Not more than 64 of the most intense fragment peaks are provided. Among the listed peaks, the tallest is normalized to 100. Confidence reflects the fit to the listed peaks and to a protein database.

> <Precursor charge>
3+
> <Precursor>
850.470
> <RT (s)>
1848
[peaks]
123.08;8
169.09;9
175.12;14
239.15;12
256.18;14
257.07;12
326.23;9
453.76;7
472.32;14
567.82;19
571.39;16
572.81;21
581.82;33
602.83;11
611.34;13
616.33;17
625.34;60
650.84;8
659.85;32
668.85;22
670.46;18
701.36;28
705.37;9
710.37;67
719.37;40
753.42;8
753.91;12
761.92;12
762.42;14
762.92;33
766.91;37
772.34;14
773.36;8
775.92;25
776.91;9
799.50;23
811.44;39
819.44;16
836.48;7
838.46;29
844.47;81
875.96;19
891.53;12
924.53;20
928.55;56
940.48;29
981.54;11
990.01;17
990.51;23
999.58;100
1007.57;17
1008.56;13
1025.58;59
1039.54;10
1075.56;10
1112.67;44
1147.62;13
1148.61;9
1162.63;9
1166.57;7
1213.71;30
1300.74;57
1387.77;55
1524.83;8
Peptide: VRPQASLTATHSSTLAEEVVALLR
Confidence: very strong
PTMs: none | Chemical formula: C110H189N33O36 | Theoretical neutral mass: 2548.3973 Da | Explained intensity: 81% | Bonds covered: 14 of 23 | From protein: E3 ubiquitin-protein ligase HERC2 (HERC2, O95714) | Position in protein: 2128-2151 | Protein's organism: Homo sapiens | Measured neutral mass: 2548.388 Da | Order not shown by the fragments: V1-R2, P3-A9, A21-L23
Ions assigned: y1 175.12; b2-NH3 239.15; b2 256.18; b9-H2O(2+) 453.76; y4 472.32; y5 571.39; b11-H2O(2+) 572.81; b11(2+) 581.82; b12-H2O(2+) 616.33; b12(2+) 625.34; b13-H2O(2+) 659.85; b13(2+) 668.85; y6 670.46; b14-H2O(2+) 710.37; b14(2+) 719.37; y14-H2O(2+) 753.91; y14(2+) 762.92; b15-H2O(2+) 766.91; b15(2+) 775.92; y7 799.50; b16(2+) 811.44; p-H2O(3+) 844.47; b17(2+) 875.96; b9 924.53; y8 928.55; b18(2+) 940.48; b19(2+) 990.01; b19(2+) 13C 990.51; y9 999.58; b10-H2O 1007.57; b10-NH3 1008.56; b10 1025.58; b20(2+) 1039.54; y10 1112.67; y22(2+) 1147.62; b11 1162.63; y11 1213.71; y12 1300.74; y13 1387.77; y14 1524.83

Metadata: Sample: Homo sapiens. The sample: run type: fraction series; strain: HEK293; material: cells; fraction: 15. The digest was prepared with trypsin. Tandem mass spectra were obtained by HCD.